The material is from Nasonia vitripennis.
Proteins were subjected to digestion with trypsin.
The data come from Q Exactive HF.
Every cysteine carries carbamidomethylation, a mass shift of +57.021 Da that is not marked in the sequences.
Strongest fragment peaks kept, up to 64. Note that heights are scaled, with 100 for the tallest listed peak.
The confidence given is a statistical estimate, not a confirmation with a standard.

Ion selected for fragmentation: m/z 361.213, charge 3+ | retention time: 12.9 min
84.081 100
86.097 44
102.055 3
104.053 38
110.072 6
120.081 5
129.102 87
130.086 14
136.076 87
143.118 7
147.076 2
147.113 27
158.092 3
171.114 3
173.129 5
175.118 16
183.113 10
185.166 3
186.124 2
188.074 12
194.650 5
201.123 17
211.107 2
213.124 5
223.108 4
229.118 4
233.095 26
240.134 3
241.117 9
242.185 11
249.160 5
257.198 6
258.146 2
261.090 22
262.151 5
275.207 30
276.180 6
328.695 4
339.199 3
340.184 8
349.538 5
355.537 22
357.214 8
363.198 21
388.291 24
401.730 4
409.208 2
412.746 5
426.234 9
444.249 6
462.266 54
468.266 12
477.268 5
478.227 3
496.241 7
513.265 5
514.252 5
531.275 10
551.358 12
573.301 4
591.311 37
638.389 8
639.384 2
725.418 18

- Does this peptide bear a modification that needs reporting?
  No.

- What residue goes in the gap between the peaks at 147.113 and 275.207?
  gap=128.094; residue=lysine (K); residue mass=128.095

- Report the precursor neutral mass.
  Take the m/z, subtract 1.00728, multiply what remains by 3, and you get 1080.617 Da.

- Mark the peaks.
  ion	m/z
imm K-NH3	84.081
imm L/I	86.097
imm E	102.055
y1-H2O	129.102
y1-NH3	130.086
imm Y	136.076
y1	147.113
y3^2	194.650
int(EV-CO)	201.123
int(EV-H2O)	211.107
int(EV)	229.118
b2-H2O	240.134
b2-NH3	241.117
int(IK)	242.185
y2-H2O	257.198
b2	258.146
y2	275.207
y4^2	276.180
b3-H2O	339.199
b3-NH3	340.184
p-NH3^3	355.537
b3	357.214
y3	388.291
y7^2	412.746
b4-H2O	426.234
b4	444.249
b8^2	468.266
y8^2	477.268
b5-H2O	513.265
b5-NH3	514.252
b5	531.275
y4	551.358
y5	638.389
y6	725.418

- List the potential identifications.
  KEVSSYIKK
How sure: secure, 99%

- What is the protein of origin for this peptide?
  Elongation factor 1-alpha (100114989, A0A7M7G2S6), residues 172 to 180 (other genes whose proteins hold it: 3).